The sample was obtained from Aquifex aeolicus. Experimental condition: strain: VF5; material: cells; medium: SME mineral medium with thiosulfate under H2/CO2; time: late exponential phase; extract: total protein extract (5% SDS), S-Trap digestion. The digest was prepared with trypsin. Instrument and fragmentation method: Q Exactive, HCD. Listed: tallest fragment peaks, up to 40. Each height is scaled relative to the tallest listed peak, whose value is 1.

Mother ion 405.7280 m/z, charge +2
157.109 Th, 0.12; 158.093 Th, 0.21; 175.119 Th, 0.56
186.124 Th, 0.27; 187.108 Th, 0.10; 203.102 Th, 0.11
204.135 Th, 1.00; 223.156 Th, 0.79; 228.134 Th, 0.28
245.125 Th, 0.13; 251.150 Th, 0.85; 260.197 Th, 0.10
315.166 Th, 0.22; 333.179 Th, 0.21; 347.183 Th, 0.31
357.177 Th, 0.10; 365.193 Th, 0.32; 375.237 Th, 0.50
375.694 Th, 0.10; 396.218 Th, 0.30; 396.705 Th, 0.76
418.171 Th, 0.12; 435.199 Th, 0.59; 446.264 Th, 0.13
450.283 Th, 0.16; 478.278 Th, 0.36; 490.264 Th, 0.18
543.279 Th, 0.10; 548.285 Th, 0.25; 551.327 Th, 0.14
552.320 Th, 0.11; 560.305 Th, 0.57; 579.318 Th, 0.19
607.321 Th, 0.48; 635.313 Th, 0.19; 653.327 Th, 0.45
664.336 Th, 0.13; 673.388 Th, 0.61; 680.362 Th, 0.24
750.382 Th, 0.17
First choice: HLNLEGK
Probability correct: 0.99
Also possible: -
Mods: none; Formula: C35H59N11O11; Precursor mass error: +2.3 ppm; Explained intensity: 56%; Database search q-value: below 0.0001; Measured neutral mass: 809.441 Da
Ions assigned: 186.124 is y2-H2O; 187.108 is y2-NH3; 204.135 is y2; 223.156 is a2; 228.134 is LN internal; 251.150 is b2; 315.166 is y3-H2O; 333.179 is y3; 347.183 is b3-H2O; 357.177 is NLE internal; 365.193 is b3; 446.264 is y4; 450.283 is a4; 478.278 is b4; 543.279 is y5-NH3; 560.305 is y5; 607.321 is b5; 664.336 is b6; 673.388 is y6